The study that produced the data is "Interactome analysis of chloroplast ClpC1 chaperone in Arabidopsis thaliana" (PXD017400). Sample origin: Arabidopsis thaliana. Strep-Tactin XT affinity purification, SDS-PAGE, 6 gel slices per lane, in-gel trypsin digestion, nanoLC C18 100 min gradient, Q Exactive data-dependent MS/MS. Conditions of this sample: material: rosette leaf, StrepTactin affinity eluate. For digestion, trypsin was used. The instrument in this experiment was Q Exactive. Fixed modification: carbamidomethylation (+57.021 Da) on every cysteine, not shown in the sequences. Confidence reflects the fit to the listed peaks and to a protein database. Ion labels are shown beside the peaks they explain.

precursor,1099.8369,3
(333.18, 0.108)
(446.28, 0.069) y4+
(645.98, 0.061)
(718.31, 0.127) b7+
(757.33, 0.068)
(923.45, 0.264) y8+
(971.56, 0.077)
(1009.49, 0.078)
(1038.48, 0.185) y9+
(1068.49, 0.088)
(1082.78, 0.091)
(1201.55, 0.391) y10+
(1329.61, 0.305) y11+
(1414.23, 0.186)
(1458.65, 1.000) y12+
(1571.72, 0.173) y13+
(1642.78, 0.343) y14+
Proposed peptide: TSPM(ox)EGVAFTVDDFAAAIEQYDFNSEIGTR 90%
Theoretical neutral mass: 3296.4820 Da | Intensity explained: 79% | Bond coverage: 9 of 29 | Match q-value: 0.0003 | Order not fixed by the main ion series: T1-V7, A8-A16, F23-E26, I27-R30